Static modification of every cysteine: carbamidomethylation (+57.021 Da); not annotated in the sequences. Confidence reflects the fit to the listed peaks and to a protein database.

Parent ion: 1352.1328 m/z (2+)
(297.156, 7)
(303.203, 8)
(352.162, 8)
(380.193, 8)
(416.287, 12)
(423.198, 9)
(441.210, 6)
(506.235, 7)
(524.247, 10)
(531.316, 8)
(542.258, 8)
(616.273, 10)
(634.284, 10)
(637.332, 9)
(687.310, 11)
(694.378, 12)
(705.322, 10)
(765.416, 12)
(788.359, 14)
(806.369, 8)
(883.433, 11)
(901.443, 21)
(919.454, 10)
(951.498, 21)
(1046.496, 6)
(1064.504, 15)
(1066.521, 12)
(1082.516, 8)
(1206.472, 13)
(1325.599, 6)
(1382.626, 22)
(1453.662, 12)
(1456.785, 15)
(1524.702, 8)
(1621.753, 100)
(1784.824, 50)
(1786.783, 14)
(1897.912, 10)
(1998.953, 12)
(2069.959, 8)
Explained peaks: 303.203 y3+, 416.287 y4+, 531.316 y5+, 694.378 y6+, 765.416 y7+, 951.498 y8+, 1066.521 y9+, 1325.599 y12+, 1382.626 y13+, 1453.662 y14+, 1524.702 y15+, 1621.753 y16+, 1784.824 y17+, 1897.912 y18+, 1998.953 y19+, 634.284 b7+, 705.322 b8+, 806.369 b9+, 919.454 b10+, 1082.516 b11+, 616.273 b7-H2O+, 687.310 b8-H2O+, 788.359 b9-H2O+, 901.443 b10-H2O+, 1064.504 b11-H2O+, 297.156 internal-PGAA, 441.210 internal-PAAGGS
Candidates: {"YTSGPGAATIYPAAGGSDDWAYDLGVK": 0.99}
Modified residues: none
Monoisotopic mass: 2702.2500 Da
Precursor error: +0.4 ppm
Cleavages seen: 16 of 26
Order taken from the database: Y1-A7, G16-D18, G25-K27

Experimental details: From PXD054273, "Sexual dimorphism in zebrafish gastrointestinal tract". The sample material stems from Danio rerio. Sample conditions: material: gastrointestinal tract. The digest was prepared with trypsin. Fragment spectra were generated by HCD and measured on Q Exactive HF.